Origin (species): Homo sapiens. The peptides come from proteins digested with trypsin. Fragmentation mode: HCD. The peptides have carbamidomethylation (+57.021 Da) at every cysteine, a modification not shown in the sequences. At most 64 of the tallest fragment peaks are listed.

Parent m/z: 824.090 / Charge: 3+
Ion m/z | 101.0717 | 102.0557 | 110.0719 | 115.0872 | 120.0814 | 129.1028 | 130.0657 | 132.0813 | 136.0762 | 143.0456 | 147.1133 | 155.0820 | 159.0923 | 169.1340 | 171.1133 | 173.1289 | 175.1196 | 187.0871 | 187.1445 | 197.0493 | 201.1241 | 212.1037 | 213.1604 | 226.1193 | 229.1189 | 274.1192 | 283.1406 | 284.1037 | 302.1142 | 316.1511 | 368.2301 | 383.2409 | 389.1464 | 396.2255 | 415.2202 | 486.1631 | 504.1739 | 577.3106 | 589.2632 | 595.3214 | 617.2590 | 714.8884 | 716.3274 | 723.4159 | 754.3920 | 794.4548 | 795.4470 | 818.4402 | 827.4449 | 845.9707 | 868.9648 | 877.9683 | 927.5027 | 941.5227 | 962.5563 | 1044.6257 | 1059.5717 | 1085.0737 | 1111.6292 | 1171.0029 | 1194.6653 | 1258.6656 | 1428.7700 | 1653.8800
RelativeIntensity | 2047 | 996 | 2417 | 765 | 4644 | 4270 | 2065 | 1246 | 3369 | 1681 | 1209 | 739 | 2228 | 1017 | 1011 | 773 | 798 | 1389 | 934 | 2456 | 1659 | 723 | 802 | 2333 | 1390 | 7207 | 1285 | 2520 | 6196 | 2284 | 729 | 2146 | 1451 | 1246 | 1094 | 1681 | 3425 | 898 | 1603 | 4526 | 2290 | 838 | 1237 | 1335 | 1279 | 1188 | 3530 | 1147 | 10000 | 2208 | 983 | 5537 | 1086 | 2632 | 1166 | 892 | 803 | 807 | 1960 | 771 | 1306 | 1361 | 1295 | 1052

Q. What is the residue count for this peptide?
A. 22 amino acid residues.

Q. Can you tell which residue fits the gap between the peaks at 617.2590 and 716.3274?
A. Spacing 99.0684 -> valine (V), residue mass 99.0684.

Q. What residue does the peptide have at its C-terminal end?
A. Lysine, symbol K.

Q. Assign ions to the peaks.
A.
  147.11 y1
  383.24 y3
  595.32 y5
  723.42 y6
  794.45 y7
  941.52 y8
  1111.63 y10
  1258.67 y11
  1428.77 y13
  714.89 y13²⁺
  1653.88 y15
  827.44 y15²⁺
  877.97 y16²⁺
  927.50 y17²⁺
  1085.07 y20²⁺
  302.11 b2
  389.15 b3
  504.17 b4
  617.26 b5
  716.33 b6
  129.10 y1-H2O
  577.31 y5-H2O
  1194.67 y11-CH4SO
  795.45 y15-CH4SO²⁺
  818.44 y15-H2O²⁺
  845.97 y16-CH4SO²⁺
  868.96 y16-H2O²⁺
  284.10 b2-H2O
  486.16 b4-H2O
  274.12 a2
  589.26 a5
  171.11 int. GI
  173.13 int. VT-CO
  201.12 int. VT
  213.16 int. LV
  226.12 int. PQ
  229.12 int. DL
  283.14 int. PQG
  316.15 int. SDL
  396.23 int. PQGI
  415.22 int. SDLV
  101.07 imm. Q
  110.07 imm. H
  120.08 imm. F
  159.09 imm. W

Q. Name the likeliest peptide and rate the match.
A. DWSDLVTPQGIM[Oxidation]GIFAKPDHVK (high)